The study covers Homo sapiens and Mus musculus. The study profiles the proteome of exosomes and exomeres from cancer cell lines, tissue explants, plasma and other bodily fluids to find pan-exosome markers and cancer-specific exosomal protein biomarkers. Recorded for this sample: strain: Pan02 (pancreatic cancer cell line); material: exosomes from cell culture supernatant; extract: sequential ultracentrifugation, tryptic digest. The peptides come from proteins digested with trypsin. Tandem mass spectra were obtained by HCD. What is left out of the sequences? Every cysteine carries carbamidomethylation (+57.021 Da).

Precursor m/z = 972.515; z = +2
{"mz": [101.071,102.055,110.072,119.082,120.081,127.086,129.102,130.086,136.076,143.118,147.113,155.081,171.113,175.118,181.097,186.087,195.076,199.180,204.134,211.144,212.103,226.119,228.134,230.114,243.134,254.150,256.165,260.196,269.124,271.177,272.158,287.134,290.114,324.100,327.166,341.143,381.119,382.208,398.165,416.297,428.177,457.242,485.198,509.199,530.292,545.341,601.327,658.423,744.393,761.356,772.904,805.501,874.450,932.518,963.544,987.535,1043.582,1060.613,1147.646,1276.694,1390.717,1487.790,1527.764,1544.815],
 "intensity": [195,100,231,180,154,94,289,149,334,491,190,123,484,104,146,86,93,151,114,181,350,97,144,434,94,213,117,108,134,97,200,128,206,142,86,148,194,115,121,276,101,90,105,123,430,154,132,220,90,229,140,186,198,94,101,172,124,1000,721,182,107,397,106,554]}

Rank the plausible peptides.
GITQGPNESPSAFLERLK 99%

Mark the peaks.
101.071 imm(Q), 102.055 imm(E), 120.081 imm(F), 127.086 internal GP-CO, 129.102 y1-H2O+, 130.086 y1-NH3+, 143.118 a2+, 147.113 y1+, 155.081 internal GP, 171.113 b2+, 186.087 internal QG, 212.103 internal PN, 230.114 internal TQ, 243.134 internal LE, 254.150 b3-H2O+, 260.196 y2+, 269.124 internal GPN, 272.158 b3+, 287.134 internal TQG, 341.143 internal PNE, 382.208 b4-H2O+, 398.165 internal GPNE, 416.297 y3+, 428.177 internal PNES, 457.242 b5+, 545.341 y4+, 658.423 y5+, 744.393 y13++, 772.904 y14++, 805.501 y6+, 963.544 y8+, 1043.582 y9-NH3+, 1060.613 y9+, 1147.646 y10+, 1276.694 y11+, 1390.717 y12+, 1487.790 y13+, 1527.764 y14-NH3+, 1544.815 y14+

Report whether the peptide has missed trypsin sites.
1 found, after R16.

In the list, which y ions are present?
y1, y2, y3, y4, y5, y6, y8, y9, y10, y11, y12, y13 and y14.